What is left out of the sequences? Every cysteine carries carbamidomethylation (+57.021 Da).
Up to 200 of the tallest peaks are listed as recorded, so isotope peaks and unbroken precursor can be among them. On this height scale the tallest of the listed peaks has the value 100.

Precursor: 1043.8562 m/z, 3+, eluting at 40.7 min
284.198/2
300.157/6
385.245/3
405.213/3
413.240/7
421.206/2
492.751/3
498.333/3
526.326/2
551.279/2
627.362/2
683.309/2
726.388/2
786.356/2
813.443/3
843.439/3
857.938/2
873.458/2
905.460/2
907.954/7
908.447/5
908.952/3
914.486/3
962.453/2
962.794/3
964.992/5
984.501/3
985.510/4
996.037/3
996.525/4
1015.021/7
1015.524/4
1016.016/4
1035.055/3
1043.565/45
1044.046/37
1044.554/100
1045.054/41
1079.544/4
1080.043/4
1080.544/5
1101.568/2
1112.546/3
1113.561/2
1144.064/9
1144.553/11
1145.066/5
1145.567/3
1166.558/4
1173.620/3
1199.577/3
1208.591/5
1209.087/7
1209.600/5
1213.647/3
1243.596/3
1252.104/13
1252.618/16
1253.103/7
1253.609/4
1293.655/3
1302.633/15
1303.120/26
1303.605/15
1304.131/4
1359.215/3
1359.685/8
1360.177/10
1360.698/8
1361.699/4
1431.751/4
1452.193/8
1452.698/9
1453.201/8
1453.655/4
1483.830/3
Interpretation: LLGELTSEEETITACVSALQHLSAHYTR
Match confidence: 0.90
Other possibilities: none
Mods: only the fixed ones
Monoisotopic mass: 3128.5448 Da
Mass error: +0.6 ppm
Share of listed intensity explained: 25%
Backbone bonds with an ion: 12 of 27
Matched peaks:
1302.633 y23++
1252.104 y22++
1452.698 y26++ isotope
1144.064 y20++
1453.201 y26++ 2nd isotope
1452.193 y26++
1015.021 y18++
1209.087 y21++ isotope
907.954 y16++
413.240 b4+
300.157 int LGE
1080.544 y19++ 2nd isotope
1208.591 y21++
1079.544 y19++
1015.524 y18++ isotope
1080.043 y19++ isotope
1199.577 y21-H2O++
984.501 y8+
492.751 y8++
385.245 a4+
498.333 a5+
1112.546 y9+
843.439 b8+
1243.596 y22-NH3++
284.198 b3+
526.326 b5+
627.362 b6+

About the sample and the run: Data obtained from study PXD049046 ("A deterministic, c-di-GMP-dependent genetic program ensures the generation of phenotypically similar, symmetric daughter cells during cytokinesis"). Derived from Myxococcus xanthus. Cells with biotin 100 µM and cephalexin 35 µg/ml for 4 h; RIPA lysis, streptavidin bead enrichment, on-bead trypsin digest, C18 desalting; nanoLC C18 40 min gradient, Orbitrap Exploris 480, data-dependent acquisition. Recorded for this sample: material: cells; treatment: biotin 100 µM and cephalexin 35 µg/ml; time: 4 h; medium: 1% CTT liquid medium; extract: streptavidin enrichment of biotinylated proteins, on-bead tryptic digest. Enzyme used for proteolysis: trypsin. MS instrument: Orbitrap Exploris 480 | fragmentation: HCD.